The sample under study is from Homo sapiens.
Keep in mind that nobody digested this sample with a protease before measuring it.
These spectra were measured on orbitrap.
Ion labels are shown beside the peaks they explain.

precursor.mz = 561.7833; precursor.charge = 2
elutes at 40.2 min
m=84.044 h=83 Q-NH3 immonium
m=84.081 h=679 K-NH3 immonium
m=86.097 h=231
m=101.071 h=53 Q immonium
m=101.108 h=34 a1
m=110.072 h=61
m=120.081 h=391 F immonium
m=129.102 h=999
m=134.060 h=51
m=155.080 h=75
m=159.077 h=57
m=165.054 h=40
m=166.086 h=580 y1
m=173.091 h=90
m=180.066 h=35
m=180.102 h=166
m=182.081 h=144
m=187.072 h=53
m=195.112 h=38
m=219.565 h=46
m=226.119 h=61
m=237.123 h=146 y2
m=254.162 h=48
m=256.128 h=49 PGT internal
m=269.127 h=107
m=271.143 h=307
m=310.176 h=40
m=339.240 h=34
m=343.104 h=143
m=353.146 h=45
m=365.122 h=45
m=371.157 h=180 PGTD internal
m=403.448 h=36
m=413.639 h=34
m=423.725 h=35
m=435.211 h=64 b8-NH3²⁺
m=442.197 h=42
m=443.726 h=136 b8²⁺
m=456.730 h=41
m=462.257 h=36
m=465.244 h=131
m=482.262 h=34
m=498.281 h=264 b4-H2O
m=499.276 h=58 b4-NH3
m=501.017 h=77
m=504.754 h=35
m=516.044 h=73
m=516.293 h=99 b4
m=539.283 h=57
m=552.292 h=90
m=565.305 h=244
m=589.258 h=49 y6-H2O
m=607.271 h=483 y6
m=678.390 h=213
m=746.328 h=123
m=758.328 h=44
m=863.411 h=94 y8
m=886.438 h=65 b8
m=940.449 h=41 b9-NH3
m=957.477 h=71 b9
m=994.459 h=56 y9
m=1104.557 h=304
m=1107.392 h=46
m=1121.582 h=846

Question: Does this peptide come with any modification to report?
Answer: No, nothing to report.

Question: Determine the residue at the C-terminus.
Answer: Phenylalanine (F).

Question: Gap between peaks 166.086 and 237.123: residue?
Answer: The difference is 71.037, which corresponds to alanine (A), residue mass 71.037.

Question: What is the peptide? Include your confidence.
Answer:
1. KMKQPGTDAF - 99%

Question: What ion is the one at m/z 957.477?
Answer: The peak at m/z 957.477 is assigned to b9, which represents the first 9 residues (KMKQPGTDA), charge 1+.

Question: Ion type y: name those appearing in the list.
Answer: y1, y2, y6, y8 and y9.